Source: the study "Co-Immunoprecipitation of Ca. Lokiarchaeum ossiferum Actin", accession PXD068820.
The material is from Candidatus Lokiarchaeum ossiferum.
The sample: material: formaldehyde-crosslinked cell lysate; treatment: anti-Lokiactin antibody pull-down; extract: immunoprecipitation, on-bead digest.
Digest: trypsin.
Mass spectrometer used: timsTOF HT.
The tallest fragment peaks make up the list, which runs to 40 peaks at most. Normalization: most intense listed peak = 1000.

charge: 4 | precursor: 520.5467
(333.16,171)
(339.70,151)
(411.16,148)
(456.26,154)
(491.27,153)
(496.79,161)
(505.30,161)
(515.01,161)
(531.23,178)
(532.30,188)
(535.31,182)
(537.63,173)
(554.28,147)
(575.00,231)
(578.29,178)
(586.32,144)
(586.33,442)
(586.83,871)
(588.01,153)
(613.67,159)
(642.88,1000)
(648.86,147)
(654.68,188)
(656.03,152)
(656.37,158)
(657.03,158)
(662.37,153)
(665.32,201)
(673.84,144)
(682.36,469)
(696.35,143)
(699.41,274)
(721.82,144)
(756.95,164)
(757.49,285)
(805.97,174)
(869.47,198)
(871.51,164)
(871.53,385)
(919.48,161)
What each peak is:
- y6, 757.49
- y7, 871.53
- y9++, 586.33
- y10++, 642.88
- y11++, 699.41
- y14+++, 575.00
- y16+++, 656.03
- b6, 682.36
- b6-NH3, 665.32
Best match: IKDPNNLIYHNLEVLRK, probability 0.90
Modified residues: none; Chemical formula: C94H155N27O26; Mass error: -2.9 ppm; Bonds covered: 7 of 16; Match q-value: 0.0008; Source protein: OB domain-containing protein (NEF87_002662, A0ABY6HU33); Location: 137-153; Taxon: Candidatus Lokiarchaeum; Precursor neutral mass: 2078.158 Da; Residues whose order the peaks leave open: K2-D3, P4-N6, Y9-H10, L12-K17